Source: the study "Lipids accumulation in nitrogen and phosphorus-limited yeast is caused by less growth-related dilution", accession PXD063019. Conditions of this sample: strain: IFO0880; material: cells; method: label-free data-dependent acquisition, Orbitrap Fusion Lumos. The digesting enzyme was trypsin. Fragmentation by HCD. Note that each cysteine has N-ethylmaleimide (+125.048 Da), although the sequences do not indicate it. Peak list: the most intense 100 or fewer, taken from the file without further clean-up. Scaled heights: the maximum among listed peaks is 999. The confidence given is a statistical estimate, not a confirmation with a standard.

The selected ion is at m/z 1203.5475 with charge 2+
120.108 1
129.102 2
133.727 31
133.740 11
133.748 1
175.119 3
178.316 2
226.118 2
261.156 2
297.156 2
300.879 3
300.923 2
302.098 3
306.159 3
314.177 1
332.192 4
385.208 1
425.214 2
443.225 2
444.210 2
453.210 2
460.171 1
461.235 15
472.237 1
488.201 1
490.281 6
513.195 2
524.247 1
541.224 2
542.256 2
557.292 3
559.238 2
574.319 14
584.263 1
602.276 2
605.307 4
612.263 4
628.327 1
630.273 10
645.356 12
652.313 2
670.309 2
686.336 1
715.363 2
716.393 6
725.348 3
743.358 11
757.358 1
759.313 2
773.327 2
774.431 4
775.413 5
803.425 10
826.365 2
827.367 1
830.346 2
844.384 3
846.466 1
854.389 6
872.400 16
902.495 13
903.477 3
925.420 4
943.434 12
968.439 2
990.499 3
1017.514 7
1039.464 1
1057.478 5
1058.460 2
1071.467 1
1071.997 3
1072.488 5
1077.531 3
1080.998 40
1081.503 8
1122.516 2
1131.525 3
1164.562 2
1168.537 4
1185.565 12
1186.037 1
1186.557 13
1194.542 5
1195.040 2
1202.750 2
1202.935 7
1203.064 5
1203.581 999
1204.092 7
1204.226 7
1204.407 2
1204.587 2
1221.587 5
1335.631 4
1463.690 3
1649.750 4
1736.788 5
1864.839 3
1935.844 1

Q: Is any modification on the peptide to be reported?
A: The answer is no.

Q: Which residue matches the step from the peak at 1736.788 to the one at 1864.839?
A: The peaks are 128.051 apart, matching glutamine (Q) with residue mass 128.059.

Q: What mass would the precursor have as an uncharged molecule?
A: The m/z less the proton mass (1.00728), all multiplied by 2, is 2405.080 Da.

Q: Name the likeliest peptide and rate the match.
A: SGTPGAAQSGEQNGSSSGAGIDAIMR (secure, 99%)

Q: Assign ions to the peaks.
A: y23²⁺ at 1081.00, y23²⁺ iso1 at 1081.50, y4 at 490.28, y23-NH3²⁺ at 1072.49, y13 at 1221.59, p-H2O²⁺ at 1194.54, y18 at 1736.79, y7 at 775.41, y14 at 1335.63, y5 at 605.31, y17 at 1649.75, y11 at 1077.53, y1 at 175.12, y23-H2O²⁺ at 1072.00, y2 at 306.16, y15 at 1463.69, y10 at 990.50, y24²⁺ at 1131.53, y19 at 1864.84, y9 at 903.48, p-H2O²⁺ iso1 at 1195.04, y12 at 1164.56, b8 at 670.31, int PGA at 226.12, y20²⁺ at 968.44, y24-H2O²⁺ at 1122.52, b6-H2O at 453.21, b7 at 542.26, int PGAAQ at 425.21, int PGAA at 297.16, b8-H2O at 652.31, b7-H2O at 524.25, b12 at 1071.47

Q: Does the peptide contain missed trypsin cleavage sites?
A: Zero missed sites.

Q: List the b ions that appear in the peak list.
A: b7, b8 and b12.

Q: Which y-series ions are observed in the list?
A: y1, y2, y4, y5, y7, y9, y10, y11, y12, y13, y14, y15, y17, y18, y19, y20, y23 and y24.